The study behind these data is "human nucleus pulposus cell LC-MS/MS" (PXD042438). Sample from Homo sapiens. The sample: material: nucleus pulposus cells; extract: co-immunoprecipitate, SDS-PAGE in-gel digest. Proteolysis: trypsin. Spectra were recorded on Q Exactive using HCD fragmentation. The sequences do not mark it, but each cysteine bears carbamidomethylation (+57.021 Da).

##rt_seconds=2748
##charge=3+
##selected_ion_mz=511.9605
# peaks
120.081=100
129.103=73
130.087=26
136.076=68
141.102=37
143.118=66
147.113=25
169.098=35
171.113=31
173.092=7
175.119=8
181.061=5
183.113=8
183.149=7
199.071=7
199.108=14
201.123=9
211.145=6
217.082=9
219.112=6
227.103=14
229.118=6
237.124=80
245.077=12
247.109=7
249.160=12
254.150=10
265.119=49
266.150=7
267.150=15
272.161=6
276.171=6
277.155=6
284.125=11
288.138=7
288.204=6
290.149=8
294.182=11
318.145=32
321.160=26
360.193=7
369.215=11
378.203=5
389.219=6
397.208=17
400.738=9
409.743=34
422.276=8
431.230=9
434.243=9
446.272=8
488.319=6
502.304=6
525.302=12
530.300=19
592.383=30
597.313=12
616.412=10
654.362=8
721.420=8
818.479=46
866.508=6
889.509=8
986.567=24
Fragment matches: 147.113 = y1, 294.182 = y2, 422.276 = y3, 592.383 = y5, 721.420 = y6, 818.479 = y7, 409.743 = y7²⁺, 889.509 = y8, 986.567 = y9, 171.113 = b2, 272.161 = b3, 129.103 = y1-H2O, 130.087 = y1-NH3, 276.171 = y2-H2O, 277.155 = y2-NH3, 400.738 = y7-H2O²⁺, 254.150 = b3-H2O, 530.300 = b5-H2O, 143.118 = a2, 141.102 = internal PA-CO, 169.098 = internal PA, 173.092 = internal AT, 183.149 = internal LP-CO, 199.108 = internal PE-CO, 211.145 = internal LP, 227.103 = internal PE, 237.124 = internal TY-CO, 247.109 = internal TY-H2O, 265.119 = internal TY, 266.150 = internal PAP, 284.125 = internal PEG, 360.193 = internal TYL-H2O, 378.203 = internal TYL, 397.208 = internal PEGL, 525.302 = internal PEGLK, 120.081 = imm(F), 136.076 = imm(Y)
Interpretation: VATYLPAPEGLKFK
Certainty: almost certain
Competing matches: none
Modifications: none
Chemical formula: C74H116N16O19
Bonds covered: 10 of 13
Precursor neutral mass: 1532.860 Da
Order not shown by the fragments: V1-A2, Y4-L5, G10-L11